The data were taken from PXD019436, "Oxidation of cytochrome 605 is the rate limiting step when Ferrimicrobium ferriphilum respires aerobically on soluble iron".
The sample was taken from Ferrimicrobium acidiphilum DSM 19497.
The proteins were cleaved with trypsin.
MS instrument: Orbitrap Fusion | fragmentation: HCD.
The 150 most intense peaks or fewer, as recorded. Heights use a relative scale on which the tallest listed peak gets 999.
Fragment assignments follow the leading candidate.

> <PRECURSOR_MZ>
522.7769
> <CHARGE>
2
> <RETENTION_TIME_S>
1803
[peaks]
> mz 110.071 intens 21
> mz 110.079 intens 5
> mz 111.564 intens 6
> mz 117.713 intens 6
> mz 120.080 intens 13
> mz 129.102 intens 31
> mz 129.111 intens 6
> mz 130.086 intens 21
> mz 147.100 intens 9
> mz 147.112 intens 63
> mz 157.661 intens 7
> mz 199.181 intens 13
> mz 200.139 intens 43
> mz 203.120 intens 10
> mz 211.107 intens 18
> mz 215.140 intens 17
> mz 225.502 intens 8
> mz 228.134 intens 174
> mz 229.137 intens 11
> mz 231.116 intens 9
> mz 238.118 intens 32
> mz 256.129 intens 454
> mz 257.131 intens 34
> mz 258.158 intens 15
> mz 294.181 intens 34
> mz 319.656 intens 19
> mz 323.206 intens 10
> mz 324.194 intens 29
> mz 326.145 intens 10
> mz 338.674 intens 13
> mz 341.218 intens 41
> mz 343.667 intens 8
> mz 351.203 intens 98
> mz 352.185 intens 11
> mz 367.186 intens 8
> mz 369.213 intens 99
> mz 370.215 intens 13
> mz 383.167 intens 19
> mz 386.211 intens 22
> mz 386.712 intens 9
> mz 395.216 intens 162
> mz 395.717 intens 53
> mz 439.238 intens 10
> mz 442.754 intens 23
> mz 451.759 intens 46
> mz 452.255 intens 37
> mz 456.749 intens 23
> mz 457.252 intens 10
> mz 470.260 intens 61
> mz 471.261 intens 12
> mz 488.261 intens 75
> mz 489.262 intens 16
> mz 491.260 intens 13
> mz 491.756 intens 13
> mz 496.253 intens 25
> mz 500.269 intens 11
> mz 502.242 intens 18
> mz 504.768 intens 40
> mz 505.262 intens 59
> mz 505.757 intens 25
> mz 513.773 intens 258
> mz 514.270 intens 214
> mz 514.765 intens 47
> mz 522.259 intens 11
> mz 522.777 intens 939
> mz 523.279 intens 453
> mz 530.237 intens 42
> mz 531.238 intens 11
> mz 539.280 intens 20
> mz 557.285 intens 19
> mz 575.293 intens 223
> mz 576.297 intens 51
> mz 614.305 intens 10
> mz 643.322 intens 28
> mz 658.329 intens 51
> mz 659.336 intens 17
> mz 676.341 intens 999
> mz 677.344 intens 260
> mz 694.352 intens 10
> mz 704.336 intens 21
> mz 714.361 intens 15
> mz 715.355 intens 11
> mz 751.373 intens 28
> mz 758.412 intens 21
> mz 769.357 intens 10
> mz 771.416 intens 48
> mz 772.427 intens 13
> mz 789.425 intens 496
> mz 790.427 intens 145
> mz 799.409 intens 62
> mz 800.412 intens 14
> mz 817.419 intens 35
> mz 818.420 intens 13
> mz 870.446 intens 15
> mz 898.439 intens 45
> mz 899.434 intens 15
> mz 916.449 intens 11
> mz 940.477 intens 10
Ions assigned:
ion	m/z
y1	147.11
y2	294.18
y3	351.20
y4	488.26
y5	575.29
y6	676.34
y6^2	338.67
y7	789.43
y7^2	395.22
y8^2	451.76
b2	256.13
b3	369.21
b4	470.26
b6	694.35
b7	751.37
b8	898.44
y1-18	129.10
y1-17	130.09
y6-18	658.33
y7-18	771.42
y7-18^2	386.21
y8-18^2	442.75
b2-18	238.12
b3-17	352.19
b5-18	539.28
b7-18^2	367.19
a2	228.13
a3	341.22
a8	870.45
p-18^2	513.77
p^2	522.78
int LT	215.14
int TSH	326.15
int TSHG	383.17
imm H	110.07
imm F	120.08
a2 M+1	229.14
b2 M+1	257.13
b3 M+1	370.22
y7-18^2 M+1	386.71
y7^2 M+1	395.72
b4 M+1	471.26
y4 M+1	489.26
p-18^2 M+1	514.27
p^2 M+1	523.28
y5 M+1	576.30
y6-18 M+1	659.34
y6 M+1	677.34
y7 M+1	790.43
Best match: [Formyl]-NLLTSHGFK, more likely than not, 80%
Observed mass: 1043.539 Da